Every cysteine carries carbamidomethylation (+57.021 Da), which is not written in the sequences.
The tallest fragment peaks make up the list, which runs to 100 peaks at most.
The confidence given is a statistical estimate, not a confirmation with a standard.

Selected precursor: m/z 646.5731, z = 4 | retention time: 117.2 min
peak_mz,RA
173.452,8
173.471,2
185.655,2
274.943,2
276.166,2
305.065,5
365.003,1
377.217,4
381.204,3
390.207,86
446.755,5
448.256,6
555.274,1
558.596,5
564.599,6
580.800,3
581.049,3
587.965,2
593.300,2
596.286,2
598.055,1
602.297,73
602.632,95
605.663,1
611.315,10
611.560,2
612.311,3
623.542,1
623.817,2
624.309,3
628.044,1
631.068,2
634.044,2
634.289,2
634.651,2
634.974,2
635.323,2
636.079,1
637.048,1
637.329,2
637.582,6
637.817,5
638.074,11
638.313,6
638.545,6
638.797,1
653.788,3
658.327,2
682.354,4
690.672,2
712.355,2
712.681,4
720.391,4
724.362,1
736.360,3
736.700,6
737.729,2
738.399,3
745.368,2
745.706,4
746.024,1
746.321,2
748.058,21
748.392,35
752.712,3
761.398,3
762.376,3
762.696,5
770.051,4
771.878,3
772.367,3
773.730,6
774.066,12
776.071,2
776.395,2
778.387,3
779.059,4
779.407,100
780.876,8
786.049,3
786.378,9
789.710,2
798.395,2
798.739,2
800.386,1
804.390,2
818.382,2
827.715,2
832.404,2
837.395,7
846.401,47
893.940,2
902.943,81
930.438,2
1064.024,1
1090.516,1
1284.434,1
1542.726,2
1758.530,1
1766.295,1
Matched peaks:
276.17: y2
377.22: y3
448.26: y4
611.32: y5
682.35: y6
779.41: y7
390.21: y7²⁺
446.76: y8²⁺
780.88: b14²⁺
846.40: b15²⁺
564.60: b15³⁺
902.94: b16²⁺
602.30: b16³⁺
634.65: b17³⁺
658.33: b18³⁺
712.68: b19³⁺
736.36: b20³⁺
770.05: b21³⁺
593.30: y5-H2O
761.40: y7-H2O
762.38: y7-NH3
381.20: y7-H2O²⁺
1542.73: b14-H2O
771.88: b14-H2O²⁺
837.40: b15-H2O²⁺
893.94: b16-H2O²⁺
602.63: b16³⁺ M+1
736.70: b20³⁺ M+1
Call: THGCILHPELTVDSMIPAYATTR (0.90)
Modifications: only the fixed ones; Molecular formula: C112H179N31O35S2; Monoisotopic mass: 2582.2621 Da; Explained intensity: 69%; Cleavages seen: 8 of 22; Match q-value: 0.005; Protein's organism: Mus musculus; Measured neutral mass: 2582.263 Da; Cleavage: one end was not made by the enzyme; Residues the ladder does not order: T1-S14, T22-R23

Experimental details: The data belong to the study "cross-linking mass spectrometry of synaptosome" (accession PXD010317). The material is from Mus musculus. Conditions of this sample: run type: fraction series; strain: C57BL/6; material: cerebellum; extract: synaptosome fraction; treatment: DSSO cross-linking; fraction: SCX fraction 19. Proteolysis was carried out with trypsin. Instrument and fragmentation method: LTQ Orbitrap Elite, CID.